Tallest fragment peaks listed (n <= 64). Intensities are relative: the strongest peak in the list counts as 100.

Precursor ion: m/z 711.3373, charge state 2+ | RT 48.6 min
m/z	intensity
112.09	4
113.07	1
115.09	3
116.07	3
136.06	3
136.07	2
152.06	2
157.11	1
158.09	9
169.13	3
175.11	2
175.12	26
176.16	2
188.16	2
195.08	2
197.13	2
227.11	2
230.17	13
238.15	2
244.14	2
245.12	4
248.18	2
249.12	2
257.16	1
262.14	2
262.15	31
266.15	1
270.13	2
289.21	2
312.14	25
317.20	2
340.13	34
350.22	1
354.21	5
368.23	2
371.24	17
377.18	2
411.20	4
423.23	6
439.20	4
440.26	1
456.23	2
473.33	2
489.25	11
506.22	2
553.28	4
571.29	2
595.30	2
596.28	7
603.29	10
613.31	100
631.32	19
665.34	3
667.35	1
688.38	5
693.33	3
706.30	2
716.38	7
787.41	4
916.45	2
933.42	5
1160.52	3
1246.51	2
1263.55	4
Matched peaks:
262.15,y2
175.12,y1
230.17,intact tag
489.25,b3
603.29,b4
158.09,y1-NH3
716.38,b5
688.38,a5
933.42,y8
112.09,Imm-R-NH3
787.41,b6
245.12,y2-NH3
1160.52,b9
706.30,y6
916.45,b7
317.20,b1
244.14,y2-H2O
506.22,y4
289.21,a1
377.18,y3
157.11,y1-H2O
ID: (tmt)-SGDNLAEEN(deam)SR
Assignment confidence: 99%
Modifications: a TMT 6/10/11-plex tag on the N-terminus and deamidation on N9; Precursor mass error: -2.3 ppm; Share of listed intensity explained: 34%; Backbone bonds with an ion: 9 of 10; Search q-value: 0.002; From protein: Oxysterol-binding protein-related protein 3 (OSBPL3, Q9H4L5); Protein's organism: Homo sapiens; Observed mass: 1420.660 Da; Residues whose order the peaks leave open: G2-D3

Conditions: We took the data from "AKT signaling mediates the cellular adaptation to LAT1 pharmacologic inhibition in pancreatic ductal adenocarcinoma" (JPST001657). This one is from Homo sapiens. The sample: strain: MIA PaCa-2; material: cells. The sample was digested using trypsin. MS/MS acquired on Q Exactive.